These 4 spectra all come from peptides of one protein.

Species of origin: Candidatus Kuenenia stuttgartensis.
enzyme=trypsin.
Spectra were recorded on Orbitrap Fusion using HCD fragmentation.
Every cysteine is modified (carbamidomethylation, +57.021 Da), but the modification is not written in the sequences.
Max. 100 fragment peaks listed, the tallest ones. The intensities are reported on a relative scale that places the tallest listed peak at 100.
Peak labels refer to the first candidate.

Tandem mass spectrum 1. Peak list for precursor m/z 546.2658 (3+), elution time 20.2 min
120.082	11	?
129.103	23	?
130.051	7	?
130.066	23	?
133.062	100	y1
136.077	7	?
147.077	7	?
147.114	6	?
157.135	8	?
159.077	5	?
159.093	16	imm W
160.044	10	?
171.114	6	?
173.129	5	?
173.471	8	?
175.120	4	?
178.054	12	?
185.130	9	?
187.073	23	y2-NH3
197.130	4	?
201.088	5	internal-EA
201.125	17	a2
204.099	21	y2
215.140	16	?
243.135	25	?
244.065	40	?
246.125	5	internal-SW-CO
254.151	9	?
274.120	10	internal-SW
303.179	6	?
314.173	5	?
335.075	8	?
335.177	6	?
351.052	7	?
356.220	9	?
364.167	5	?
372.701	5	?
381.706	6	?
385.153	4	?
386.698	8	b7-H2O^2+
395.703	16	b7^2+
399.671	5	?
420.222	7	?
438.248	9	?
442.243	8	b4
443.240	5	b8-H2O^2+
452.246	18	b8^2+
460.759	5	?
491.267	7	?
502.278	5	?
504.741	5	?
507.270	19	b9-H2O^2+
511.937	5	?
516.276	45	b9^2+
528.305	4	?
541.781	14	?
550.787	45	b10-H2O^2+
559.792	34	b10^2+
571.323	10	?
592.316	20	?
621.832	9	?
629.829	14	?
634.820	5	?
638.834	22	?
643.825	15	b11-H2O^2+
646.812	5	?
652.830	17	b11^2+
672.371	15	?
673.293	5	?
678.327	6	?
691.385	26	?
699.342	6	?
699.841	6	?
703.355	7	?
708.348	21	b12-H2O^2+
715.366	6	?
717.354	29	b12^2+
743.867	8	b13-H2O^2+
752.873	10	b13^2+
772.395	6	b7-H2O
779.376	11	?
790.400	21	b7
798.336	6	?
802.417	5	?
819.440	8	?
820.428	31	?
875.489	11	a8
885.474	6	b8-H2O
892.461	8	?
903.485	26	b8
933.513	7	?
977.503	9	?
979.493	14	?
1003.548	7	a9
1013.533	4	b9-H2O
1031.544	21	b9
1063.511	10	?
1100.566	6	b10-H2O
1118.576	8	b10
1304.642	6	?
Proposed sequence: EVGRPNHLQSWEAN, probability 0.99

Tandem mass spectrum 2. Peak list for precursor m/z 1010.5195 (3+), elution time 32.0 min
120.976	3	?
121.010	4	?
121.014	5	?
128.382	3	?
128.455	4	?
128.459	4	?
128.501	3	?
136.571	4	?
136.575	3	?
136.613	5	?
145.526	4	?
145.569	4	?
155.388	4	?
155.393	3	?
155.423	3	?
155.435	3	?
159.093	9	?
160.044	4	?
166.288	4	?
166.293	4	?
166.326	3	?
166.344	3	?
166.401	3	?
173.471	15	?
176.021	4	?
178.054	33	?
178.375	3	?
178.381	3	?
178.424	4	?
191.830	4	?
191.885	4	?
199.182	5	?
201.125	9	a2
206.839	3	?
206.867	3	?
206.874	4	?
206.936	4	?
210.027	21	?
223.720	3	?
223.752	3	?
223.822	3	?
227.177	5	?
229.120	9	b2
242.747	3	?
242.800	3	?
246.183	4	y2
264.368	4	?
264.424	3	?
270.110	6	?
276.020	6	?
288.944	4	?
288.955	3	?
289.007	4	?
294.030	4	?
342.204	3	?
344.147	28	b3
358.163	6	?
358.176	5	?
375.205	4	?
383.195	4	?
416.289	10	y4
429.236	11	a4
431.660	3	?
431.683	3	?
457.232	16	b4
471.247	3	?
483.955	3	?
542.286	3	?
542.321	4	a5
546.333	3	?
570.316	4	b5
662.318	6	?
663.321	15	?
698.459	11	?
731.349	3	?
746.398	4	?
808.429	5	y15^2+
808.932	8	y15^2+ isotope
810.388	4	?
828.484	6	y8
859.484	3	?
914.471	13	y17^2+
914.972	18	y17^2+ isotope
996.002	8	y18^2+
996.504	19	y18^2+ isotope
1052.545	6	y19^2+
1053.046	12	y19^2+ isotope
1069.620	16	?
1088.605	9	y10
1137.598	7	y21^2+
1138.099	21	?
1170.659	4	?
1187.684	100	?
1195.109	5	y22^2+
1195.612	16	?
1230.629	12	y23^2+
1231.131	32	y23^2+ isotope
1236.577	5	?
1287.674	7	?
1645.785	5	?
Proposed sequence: VEDLIADGLLYPDAANRDPYPLSDGIVK, probability 0.99

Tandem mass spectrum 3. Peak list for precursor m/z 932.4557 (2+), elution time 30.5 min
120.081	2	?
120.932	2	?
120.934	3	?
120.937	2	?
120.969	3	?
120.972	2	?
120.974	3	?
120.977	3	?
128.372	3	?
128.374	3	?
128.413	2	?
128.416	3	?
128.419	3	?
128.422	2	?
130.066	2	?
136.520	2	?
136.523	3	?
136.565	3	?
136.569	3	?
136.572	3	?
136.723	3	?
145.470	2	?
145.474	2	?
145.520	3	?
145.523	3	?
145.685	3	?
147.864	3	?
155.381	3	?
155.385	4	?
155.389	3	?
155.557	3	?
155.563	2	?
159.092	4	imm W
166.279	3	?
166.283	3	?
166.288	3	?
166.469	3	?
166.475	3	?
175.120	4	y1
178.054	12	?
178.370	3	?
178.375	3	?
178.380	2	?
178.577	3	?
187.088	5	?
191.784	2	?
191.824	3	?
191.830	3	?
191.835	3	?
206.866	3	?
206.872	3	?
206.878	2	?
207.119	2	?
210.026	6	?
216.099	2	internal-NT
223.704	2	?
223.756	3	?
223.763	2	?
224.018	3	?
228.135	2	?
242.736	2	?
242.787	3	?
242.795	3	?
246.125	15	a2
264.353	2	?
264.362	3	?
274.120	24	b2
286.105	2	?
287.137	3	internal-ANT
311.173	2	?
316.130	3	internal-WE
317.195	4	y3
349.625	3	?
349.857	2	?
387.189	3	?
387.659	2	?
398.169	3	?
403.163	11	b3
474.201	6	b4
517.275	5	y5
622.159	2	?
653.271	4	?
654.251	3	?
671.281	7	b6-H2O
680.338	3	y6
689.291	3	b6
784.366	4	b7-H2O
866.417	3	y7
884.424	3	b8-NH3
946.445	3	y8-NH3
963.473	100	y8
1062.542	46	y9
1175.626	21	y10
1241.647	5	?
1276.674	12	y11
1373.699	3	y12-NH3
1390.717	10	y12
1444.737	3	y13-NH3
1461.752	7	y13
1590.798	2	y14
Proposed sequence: SWEANTIVPWYAEAAR, probability 0.99

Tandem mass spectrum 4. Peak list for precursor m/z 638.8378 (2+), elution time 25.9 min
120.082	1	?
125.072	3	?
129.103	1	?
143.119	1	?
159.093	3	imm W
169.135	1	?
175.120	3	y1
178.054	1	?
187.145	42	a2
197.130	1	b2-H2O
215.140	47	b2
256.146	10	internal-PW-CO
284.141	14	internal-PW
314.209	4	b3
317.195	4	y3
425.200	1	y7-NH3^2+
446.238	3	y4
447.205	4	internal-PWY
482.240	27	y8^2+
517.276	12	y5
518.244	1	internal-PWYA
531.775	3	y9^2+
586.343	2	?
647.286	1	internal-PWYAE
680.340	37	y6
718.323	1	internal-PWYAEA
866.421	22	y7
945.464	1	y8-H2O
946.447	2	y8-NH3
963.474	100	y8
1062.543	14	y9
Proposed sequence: TIVPWYAEAAR, probability 0.99

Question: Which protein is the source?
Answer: Putative hydroxylamine oxidoreductase hao (hao_2, A0A2C9CG41, Kuenenia stuttgartiensis).

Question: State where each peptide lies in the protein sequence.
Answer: EVGRPNHLQSWEAN (193-206), SWEANTIVPWYAEAAR (202-217), TIVPWYAEAAR (207-217), VEDLIADGLLYPDAANRDPYPLSDGIVK (412-439).

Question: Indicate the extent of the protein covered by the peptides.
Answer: 53 out of 545 residues (10%).